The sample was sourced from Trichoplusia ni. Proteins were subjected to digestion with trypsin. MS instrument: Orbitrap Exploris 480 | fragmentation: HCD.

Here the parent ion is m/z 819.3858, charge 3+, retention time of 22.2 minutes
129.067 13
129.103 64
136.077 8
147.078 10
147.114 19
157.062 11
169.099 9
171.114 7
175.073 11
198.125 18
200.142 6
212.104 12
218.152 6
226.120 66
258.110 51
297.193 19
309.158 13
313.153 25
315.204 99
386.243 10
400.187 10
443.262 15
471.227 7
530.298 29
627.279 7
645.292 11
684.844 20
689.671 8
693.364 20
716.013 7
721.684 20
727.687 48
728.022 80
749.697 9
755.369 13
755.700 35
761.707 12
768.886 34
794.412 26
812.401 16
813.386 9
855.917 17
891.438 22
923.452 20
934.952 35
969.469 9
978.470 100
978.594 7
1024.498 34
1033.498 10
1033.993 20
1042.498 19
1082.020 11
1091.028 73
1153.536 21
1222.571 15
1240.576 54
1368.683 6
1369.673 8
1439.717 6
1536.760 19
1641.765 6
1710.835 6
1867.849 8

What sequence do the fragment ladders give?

The precursor, m/z 819.3858 with charge state 3+, has neutral mass 2455.136 Da.

Start at 19.018 (water plus a proton) and follow the y series from the C-terminus:
y1 147.114: +128.096 = K
y2 218.152: +71.038 = A
y3 315.204: +97.052 = P
y4 386.243: +71.039 = A
y5 443.262: +57.019 = G
y6 530.298: +87.036 = S
y7 693.364: +163.066 = Y
y8 794.412: +101.048 = T
y9 923.452: +129.040 = E
y10 1024.498: +101.046 = T
y11 1153.536: +129.038 = E
y12 1240.576: +87.040 = S
y13 1368.683: +128.107 = K
y14 1439.717: +71.034 = A
y15 1536.760: +97.043 = P
y17 1710.835: +174.075 = perhaps S + S
Gap from the last y ion to MH+: 745.31 = unidentified residues

Together the steps give [gap 745.31][gap 174.075]PAKSETETYSGAPAK, with each open stretch written as its mass.

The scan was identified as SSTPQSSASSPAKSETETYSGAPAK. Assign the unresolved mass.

745.31 = SSTPQSSA (calculated 745.324)
174.075 = SS (calculated 174.064)
The peptide's calculated mass is 2455.135 Da.

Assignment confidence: secure
Annotation:
y1: 147.114
y2: 218.152
y3: 315.204
y4: 386.243
y5: 443.262
y6: 530.298
y7: 693.364
y8: 794.412
y9: 923.452
y10: 1024.498
y11: 1153.536
y12: 1240.576
y13: 1368.683
y13++: 684.844
y14: 1439.717
y15: 1536.760
y15++: 768.886
y16++: 812.401
y17: 1710.835
y17++: 855.917
y18++: 891.438
y19++: 934.952
y20++: 978.470
y21++: 1042.498
y22++: 1091.028
y22+++: 727.687
b2: 175.073
y1-H2O: 129.103
y2-H2O: 200.142
y3-H2O: 297.193
y12-H2O: 1222.571
y20-H2O++: 969.469
y21-H2O++: 1033.498
y21-NH3++: 1033.993
y22-H2O++: 1082.020
b2-H2O: 157.062
b3-H2O: 258.110
a2: 147.078
parent-H2O+++: 813.386
int(GA): 129.067
int(PA): 169.099
int(PQ-CO): 198.125
int(PQ): 226.120
int(PQS): 313.153
int(PQSS): 400.187
int(PQSSA): 471.227
immonium Y: 136.077
y22+++ isotope: 728.022